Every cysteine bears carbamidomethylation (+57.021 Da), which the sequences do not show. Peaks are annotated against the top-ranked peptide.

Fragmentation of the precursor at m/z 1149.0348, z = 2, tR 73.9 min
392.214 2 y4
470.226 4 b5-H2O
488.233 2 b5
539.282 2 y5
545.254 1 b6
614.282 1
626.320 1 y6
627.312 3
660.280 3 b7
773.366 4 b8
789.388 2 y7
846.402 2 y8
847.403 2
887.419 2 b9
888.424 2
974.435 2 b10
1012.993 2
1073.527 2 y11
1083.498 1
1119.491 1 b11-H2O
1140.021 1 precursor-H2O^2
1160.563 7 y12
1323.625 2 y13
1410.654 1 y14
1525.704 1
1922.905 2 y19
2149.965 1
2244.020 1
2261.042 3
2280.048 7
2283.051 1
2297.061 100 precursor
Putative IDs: {"N[Deamidated]GTTIGDLNSYSGGLGYSFGSTK": 0.95}
Modifications: deamidation on N1
Elemental formula: C99H149N25O38
Calculated monoisotopic mass: 2296.0495 Da
Mass error: +2.4 ppm
Backbone bonds with an ion: 14 of 22
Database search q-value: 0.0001
Observed mass: 2296.055 Da
Stretches of unproven order: N1-T4, G13-L15, G20-K23

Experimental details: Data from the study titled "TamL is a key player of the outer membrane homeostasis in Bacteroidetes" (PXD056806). The specimen is from Flavobacterium johnsoniae. The study asks what the TamA-like lipoprotein TamL does in the Bacteroidota Flavobacterium johnsoniae, using an IPTG-controlled TamL depletion strain. Cells were grown with IPTG (TamL expressed) or without it (TamL depleted), and outer membrane fractions and outer membrane vesicles were compared by label-free proteomics, with lipidomics and pull-downs as further analyses. The sample: medium: CYE medium. Digestion was done with trypsin. The experiment used timsTOF Pro as its mass spectrometer.